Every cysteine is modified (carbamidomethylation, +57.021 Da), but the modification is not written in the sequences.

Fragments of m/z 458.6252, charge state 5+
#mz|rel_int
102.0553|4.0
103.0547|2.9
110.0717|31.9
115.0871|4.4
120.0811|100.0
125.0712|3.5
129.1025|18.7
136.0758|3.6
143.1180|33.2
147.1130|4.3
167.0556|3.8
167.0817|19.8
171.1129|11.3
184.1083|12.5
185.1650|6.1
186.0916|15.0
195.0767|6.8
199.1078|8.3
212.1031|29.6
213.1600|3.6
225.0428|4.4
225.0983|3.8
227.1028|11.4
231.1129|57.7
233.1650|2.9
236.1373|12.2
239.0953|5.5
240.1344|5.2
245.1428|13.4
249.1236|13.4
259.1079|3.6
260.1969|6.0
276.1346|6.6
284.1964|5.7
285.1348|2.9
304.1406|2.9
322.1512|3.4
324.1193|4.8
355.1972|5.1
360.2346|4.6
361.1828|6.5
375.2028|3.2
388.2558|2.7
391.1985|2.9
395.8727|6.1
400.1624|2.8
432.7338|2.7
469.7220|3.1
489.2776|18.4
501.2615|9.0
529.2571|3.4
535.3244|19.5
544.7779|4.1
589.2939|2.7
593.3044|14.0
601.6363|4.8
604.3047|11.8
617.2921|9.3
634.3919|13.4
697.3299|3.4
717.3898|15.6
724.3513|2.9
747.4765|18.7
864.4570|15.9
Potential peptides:
1. EFPNPEKFDPSHFLDERGK	99%
PTMs: none
Molecular formula: C104H149N27O32
Share of listed intensity explained: 58%
Cleavages seen: 10 of 18
Source protein: unspecific monooxygenase (Cyp2c65, Q148B1)
Residues: 400-418
Species: Mus musculus
Measured neutral mass: 2288.090 Da
Stretches of unproven order: E1-K7, F8-D9, R17-G18
Peaks accounted for: 147.1130 = y1+, 360.2346 = y3+, 489.2776 = y4+, 245.1428 = y4++, 604.3047 = y5+, 717.3898 = y6+, 864.4570 = y7+, 432.7338 = y7++, 501.2615 = y8++, 544.7779 = y9++, 593.3044 = y10++, 395.8727 = y10+++, 724.3513 = y12++, 129.1025 = y1-H2O+, 236.1373 = y4-H2O++, 259.1079 = b2-H2O+, 102.0553 = a1+, 249.1236 = a2+, 184.1083 = int(PN-CO), 199.1078 = int(PE-CO), 212.1031 = int(PN), 225.0983 = int(SH), 227.1028 = int(PE), 285.1348 = int(HF), 304.1406 = int(PSH-H2O), 322.1512 = int(PSH), 355.1972 = int(PEK), 391.1985 = int(KFD), 617.2921 = int(PEKFD), 697.3299 = int(PSHFLD), 110.0717 = imm H, 120.0811 = imm F

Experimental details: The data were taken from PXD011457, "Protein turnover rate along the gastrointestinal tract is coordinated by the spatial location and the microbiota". The sample was taken from Mus musculus. Experimental condition: fraction: SAX fraction pH 3. The peptides come from proteins digested with trypsin. Fragmentation mode: HCD.